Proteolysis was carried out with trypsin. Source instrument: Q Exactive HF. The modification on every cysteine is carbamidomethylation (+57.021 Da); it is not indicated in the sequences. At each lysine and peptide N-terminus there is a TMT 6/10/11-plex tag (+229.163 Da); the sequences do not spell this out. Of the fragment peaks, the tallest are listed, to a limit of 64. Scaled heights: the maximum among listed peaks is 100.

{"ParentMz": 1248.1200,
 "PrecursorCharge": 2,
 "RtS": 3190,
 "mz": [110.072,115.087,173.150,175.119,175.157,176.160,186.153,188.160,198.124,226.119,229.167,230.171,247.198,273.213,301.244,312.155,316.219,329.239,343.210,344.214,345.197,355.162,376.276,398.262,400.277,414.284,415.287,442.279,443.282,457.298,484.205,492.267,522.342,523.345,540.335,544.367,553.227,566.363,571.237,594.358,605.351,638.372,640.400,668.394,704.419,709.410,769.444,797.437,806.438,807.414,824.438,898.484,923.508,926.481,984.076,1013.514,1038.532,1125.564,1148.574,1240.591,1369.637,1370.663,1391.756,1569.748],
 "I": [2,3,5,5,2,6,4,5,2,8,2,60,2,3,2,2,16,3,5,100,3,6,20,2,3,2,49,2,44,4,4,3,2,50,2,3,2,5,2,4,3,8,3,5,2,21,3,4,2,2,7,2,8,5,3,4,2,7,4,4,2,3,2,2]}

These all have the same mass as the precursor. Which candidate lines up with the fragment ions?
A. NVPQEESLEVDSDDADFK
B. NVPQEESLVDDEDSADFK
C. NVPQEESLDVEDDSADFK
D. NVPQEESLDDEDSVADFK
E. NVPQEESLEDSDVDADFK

Choice E, NVPQEESLEDSDVDADFK.

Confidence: very strong
Identified fragments: [(198.124, "PQ-CO internal"), (226.119, "PQ internal"), (230.171, "tag ion"), (316.219, "a1"), (344.214, "b1"), (355.162, "PQE internal"), (376.276, "y1"), (415.287, "a2"), (443.282, "b2"), (484.205, "PQEE internal"), (523.345, "y2"), (540.335, "b3"), (571.237, "PQEES internal"), (638.372, "y3"), (640.400, "a4"), (668.394, "b4"), (709.410, "y4"), (769.444, "a5"), (797.437, "b5"), (807.414, "y5-NH3"), (824.438, "y5"), (898.484, "a6"), (923.508, "y6"), (926.481, "b6"), (1013.514, "b7"), (1038.532, "y7"), (1125.564, "y8"), (1240.591, "y9"), (1369.637, "y10"), (1370.663, "b10"), (1569.748, "y12")]